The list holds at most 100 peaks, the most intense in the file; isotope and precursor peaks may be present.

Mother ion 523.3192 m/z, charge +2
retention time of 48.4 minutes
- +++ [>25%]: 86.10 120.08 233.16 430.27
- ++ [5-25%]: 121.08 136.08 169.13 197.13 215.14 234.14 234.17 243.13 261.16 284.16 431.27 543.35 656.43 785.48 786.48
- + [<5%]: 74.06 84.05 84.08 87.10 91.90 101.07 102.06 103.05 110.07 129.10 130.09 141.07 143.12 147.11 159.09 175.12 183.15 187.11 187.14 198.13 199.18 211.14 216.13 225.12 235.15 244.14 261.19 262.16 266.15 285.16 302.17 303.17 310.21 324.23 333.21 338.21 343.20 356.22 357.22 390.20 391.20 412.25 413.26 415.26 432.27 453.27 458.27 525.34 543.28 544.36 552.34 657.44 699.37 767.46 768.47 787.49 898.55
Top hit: FLELLPVSK
Conf.: secure, 99%
Monoisotopic mass: 1044.6219 Da | Intensity explained: 95% | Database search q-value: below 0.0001 | Source protein: Mediator of RNA polymerase II transcription subunit 23 (MED23, Q9ULK4) | Measured neutral mass: 1044.624 Da | Residues the ladder does not order: none
Labelled peaks:
84.05 immonium E-H2O
84.08 immonium K-NH3
86.10 immonium L/I
87.10 immonium L/I iso1
102.06 immonium E
120.08 immonium F
121.08 immonium F iso1
129.10 y1-H2O
130.09 y1-NH3
147.11 y1
169.13 int. PV-CO
183.15 int. LP-CO
187.11 int. VS
197.13 int. PV
198.13 int. PV iso1
211.14 int. LP
215.14 int. LE-CO
216.13 y2-H2O
225.12 int. LE-H2O
233.16 a2
234.14 y2
234.17 a2 iso1
235.15 y2 iso1
243.13 int. LE
244.14 int. LE iso1
261.16 b2
262.16 b2 iso1
266.15 int. PVS-H2O
284.16 int. PVS
285.16 int. PVS iso1
310.21 int. LPV
324.23 int. LLP
333.21 y3
338.21 int. LEL-H2O
356.22 int. LEL
357.22 int. LEL iso1
390.20 b3
391.20 b3 iso1
412.25 y4-H2O
413.26 y4-H2O iso1
430.27 y4
431.27 y4 iso1
432.27 y4 iso2
453.27 int. ELLP
525.34 y5-H2O
543.35 y5
544.36 y5 iso1
656.43 y6
657.44 y6 iso1
767.46 y7-H2O
768.47 y7-H2O iso1
785.48 y7
786.48 y7 iso1
787.49 y7 iso2
898.55 y8

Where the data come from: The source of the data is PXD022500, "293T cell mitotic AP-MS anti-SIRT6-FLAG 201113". The sample was prepared from Homo sapiens. Sample details: strain: HEK293T; material: cells; treatment: paclitaxel (mitotic arrest); time: mitosis; medium: DMEM with 10% fetal bovine serum; extract: anti-FLAG immunoprecipitation, in-gel digest. The protease used was trypsin. Recorded with HCD fragmentation (instrument: Q Exactive HF).